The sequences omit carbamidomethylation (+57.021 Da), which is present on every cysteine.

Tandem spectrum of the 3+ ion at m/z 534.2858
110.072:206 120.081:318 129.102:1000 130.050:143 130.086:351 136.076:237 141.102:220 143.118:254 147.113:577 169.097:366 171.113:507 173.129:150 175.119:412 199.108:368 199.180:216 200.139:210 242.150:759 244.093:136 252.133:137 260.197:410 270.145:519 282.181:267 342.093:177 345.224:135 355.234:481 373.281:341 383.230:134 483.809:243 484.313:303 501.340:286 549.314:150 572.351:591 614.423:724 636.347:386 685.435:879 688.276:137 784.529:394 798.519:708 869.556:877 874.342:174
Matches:
#1 AKEN[Deamidated]DEEGLLQILK, 0.95
Chemical formula: C69H117N17O26 | Calculated monoisotopic mass: 1599.8356 Da | Precursor mass error: +0.0 ppm | Share of listed intensity explained: 36% | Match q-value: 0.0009
Marked peaks: [(129.102, "y1-H2O"), (130.086, "y1-NH3"), (147.113, "y1"), (200.139, "b2"), (260.197, "y2"), (355.234, "int. LLQ"), (373.281, "y3"), (484.313, "y4-NH3"), (501.340, "y4"), (614.423, "y5"), (688.276, "b6"), (784.529, "y7"), (874.342, "b8")]

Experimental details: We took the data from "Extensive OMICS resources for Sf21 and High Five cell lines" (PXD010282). Species in the dataset: Spodoptera frugiperda and Trichoplusia ni. Proteolysis was carried out with trypsin. Multiply charged fragments may be listed at their singly charged m/z, since the data were charge-deconvoluted.